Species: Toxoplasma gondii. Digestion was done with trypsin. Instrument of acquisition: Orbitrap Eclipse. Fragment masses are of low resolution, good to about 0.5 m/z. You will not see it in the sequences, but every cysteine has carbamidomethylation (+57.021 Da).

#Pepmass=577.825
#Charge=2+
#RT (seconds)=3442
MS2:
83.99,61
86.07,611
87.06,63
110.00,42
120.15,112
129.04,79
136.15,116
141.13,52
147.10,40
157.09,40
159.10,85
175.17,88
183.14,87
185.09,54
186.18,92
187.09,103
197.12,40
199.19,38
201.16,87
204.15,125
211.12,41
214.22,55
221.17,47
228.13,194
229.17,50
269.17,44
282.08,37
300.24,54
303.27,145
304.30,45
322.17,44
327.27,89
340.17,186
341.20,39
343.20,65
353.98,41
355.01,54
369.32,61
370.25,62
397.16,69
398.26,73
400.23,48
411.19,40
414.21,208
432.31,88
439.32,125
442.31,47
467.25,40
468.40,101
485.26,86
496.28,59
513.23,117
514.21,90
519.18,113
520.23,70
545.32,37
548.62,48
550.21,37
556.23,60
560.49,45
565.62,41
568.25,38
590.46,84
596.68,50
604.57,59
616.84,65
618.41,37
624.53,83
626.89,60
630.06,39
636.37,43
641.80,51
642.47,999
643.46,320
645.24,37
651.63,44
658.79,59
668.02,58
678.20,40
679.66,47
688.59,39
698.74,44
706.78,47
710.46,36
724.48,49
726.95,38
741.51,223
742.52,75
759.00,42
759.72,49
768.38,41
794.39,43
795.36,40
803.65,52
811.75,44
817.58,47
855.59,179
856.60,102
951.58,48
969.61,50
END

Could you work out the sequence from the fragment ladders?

Precursor m/z = 577.825, charge = 2+, neutral mass = 1153.635 Da.

y series (read from the C-terminus; start 19.018, water plus a proton):
y1 147.10: +128.08 = K/Q
y2 204.15: +57.05 = G
y3 303.27: +99.12 = V
y4 432.31: +129.04 = E
y5 545.32: +113.01 = L/I
y6 642.47: +97.15 = P
y7 741.51: +99.04 = V
y8 855.59: +114.08 = N
Going from the last y ion to the whole peptide (MH+): 299.05 = a gap that could be L/I + W

b fragments, read from the N-terminus, starting with one proton (1.007):
b(n) 187.09: +186.08 = a gap that could be W, or A + D, or E + G, or S + V
b(n) 300.24: +113.15 = L/I
b(n) 414.21: +113.97 = N
b(n) 513.23: +99.02 = V

These steps get as far as [gap 186.08]LNVPLEVG(K/Q), leaving the gaps open. Read L as L or I.

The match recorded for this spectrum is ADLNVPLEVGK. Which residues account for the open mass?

186.08: AD, 186.064 by calculation
Calculated mass 1153.634 Da; observed 1153.635 Da.

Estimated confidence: high
Matched peaks:
m/z 147.10: y1
m/z 204.15: y2
m/z 303.27: y3
m/z 432.31: y4
m/z 545.32: y5
m/z 642.47: y6
m/z 741.51: y7
m/z 855.59: y8
m/z 187.09: b2
m/z 300.24: b3
m/z 414.21: b4
m/z 513.23: b5
m/z 186.18: y2-H2O
m/z 724.48: y7-NH3
m/z 397.16: b4-NH3
m/z 496.28: b5-NH3
m/z 159.10: a2
m/z 86.07: L/I immonium
m/z 643.46: y6 13C
m/z 742.52: y7 13C
m/z 856.60: y8 13C